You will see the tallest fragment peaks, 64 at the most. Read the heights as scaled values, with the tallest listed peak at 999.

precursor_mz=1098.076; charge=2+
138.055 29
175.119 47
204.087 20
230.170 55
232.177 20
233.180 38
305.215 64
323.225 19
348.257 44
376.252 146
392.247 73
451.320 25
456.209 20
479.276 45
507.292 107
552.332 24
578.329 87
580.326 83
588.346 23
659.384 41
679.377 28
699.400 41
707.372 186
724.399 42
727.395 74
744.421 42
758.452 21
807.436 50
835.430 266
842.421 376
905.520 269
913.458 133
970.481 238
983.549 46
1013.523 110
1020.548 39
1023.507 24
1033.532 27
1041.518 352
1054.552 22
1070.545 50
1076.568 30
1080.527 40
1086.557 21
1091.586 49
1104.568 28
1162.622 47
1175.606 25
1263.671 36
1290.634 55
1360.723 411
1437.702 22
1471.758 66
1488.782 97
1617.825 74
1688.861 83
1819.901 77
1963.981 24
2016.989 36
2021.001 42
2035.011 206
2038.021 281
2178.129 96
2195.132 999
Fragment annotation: {"175.119": "y1", "305.215": "tag ion", "348.257": "a1", "376.252": "b1", "456.209": "internal-EQPT", "507.292": "b2", "578.329": "b3", "588.346": "y5", "659.384": "y6", "679.377": "a4", "707.372": "b4", "758.452": "y7", "807.436": "a5", "835.430": "b5", "905.520": "y8", "1020.548": "y9", "1033.532": "b7", "1076.568": "a8", "1086.557": "b8-H2O", "1091.586": "y10", "1104.568": "b8", "1162.622": "y11", "1175.606": "b9", "1263.671": "y12", "1290.634": "b10", "1360.723": "y13", "1437.702": "b11", "1471.758": "y14-NH3", "1488.782": "y14", "1617.825": "y15", "1688.861": "y16", "1819.901": "y17", "2195.132": "precursor"}
Best match: [TMTpro]-AMAEQPTAADFVAATLQR
Probability correct: 0.99
Other contenders: nothing close
Modifications: a TMTpro tag on the N-terminus
Calculated monoisotopic mass: 2194.1377 Da
Matched intensity: 57%
Backbone bonds with an ion: 14 of 17
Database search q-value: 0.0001
Observed mass: 2194.137 Da

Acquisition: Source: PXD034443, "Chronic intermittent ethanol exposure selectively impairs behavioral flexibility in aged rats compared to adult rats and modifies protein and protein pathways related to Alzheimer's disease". Taxon: Rattus norvegicus. Recorded for this sample: material: hippocampus; time: aged (70 weeks old at start); tmt mix: ethanol gavage and water gavage rats; fraction: 3. Protein cleavage by trypsin. Mass spectrometer used: Q Exactive HF.